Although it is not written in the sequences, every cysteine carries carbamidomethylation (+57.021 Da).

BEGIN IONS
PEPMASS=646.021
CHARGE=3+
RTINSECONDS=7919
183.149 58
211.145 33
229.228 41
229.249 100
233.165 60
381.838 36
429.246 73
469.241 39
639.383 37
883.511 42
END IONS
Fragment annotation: y5 at 429.246; y7 +PI at 639.383; y9 +PF at 883.511; b2 +LP at 211.145; a2 at 183.149
Call: LPIGYWHSVPFPIPGAGK (60%)
Observed mass: 1935.041 Da

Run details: Material from Caenorhabditis elegans was analysed. Sample conditions: material: whole animals, neuronal proteins labelled by TurboID; genotype: pkc-1(nj3) loss of function; pan-neuronal TurboID; time: young adult; extract: streptavidin-enriched proteins, total peptides. Protein cleavage by trypsin. Setup: Q Exactive HF, HCD.